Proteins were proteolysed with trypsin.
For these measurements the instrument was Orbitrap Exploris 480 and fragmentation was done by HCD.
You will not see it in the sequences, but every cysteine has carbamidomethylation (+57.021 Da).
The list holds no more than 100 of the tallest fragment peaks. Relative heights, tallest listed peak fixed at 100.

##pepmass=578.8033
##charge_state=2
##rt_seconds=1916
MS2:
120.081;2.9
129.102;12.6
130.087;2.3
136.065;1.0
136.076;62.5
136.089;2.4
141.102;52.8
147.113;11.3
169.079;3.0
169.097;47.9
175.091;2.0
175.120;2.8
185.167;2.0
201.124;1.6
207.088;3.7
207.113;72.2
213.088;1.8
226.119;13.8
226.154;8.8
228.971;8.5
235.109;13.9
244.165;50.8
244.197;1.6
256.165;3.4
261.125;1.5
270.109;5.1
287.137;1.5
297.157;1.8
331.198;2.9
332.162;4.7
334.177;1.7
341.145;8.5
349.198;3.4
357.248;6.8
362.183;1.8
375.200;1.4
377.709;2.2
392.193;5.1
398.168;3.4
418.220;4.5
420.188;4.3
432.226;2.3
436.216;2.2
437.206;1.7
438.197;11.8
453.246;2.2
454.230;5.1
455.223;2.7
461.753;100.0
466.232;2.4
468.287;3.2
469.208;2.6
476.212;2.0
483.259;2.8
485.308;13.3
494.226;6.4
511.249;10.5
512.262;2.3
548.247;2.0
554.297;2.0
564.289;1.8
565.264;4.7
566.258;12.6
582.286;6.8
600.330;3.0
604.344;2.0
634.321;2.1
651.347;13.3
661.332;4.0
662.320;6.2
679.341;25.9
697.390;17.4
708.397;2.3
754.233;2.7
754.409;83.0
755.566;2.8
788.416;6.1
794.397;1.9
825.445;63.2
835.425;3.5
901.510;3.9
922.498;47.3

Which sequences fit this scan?
AYPAGPDQLPK, near certain

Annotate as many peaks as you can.
461.753 [y_9++]; 754.409 [y_7]; 207.113 [a_2]; 825.445 [y_8]; 136.076 [immonium Y]; 141.102 [int. PA-CO]; 244.165 [y_2]; 169.097 [int. PA]; 922.498 [y_9]; 697.390 [y_6]; 235.109 [b_2]; 226.119 [int. PAG]; 485.308 [y_4]; 129.102 [y_1-H2O]; 566.258 [int. PAGPDQ]; 438.197 [int. PAGPD]; 147.113 [y_1]; 226.154 [y_2-H2O]; 341.145 [int. PDQ]; 357.248 [y_3]; 270.109 [int. GPD]; 454.230 [int. PDQL]; 332.162 [b_3]; 349.198 [y_6++]; 398.168 [int. GPDQ]; 468.287 [y_4-NH3]; 600.330 [y_5]; 130.087 [y_1-NH3]; 377.709 [y_7++]; 213.088 [int. PD]; 261.125 [int. YP]

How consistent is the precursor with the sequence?
A theoretical m/z of 578.8035 puts the error at -0.3 ppm.

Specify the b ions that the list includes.
b2 and b3.